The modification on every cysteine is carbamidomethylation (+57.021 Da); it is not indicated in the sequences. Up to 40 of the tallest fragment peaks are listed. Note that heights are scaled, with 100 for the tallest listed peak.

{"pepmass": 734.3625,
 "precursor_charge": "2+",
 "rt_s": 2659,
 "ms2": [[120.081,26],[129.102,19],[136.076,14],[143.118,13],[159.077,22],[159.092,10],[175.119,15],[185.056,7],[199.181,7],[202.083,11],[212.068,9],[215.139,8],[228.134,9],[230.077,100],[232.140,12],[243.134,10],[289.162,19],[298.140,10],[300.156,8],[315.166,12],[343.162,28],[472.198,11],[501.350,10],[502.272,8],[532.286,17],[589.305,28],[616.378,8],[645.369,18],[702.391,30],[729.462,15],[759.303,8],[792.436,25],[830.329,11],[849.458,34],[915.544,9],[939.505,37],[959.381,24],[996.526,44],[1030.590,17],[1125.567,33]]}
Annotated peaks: none made
Call: no confident match

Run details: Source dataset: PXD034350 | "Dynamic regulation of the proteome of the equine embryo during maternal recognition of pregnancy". The biological source of the sample is Equus caballus. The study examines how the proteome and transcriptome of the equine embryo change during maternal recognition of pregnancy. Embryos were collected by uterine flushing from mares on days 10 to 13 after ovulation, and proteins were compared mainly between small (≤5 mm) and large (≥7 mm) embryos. Experimental condition: material: embryo (conceptus). Protein cleavage by trypsin. Peptides were fragmented with HCD and the spectra were recorded on Q Exactive HF.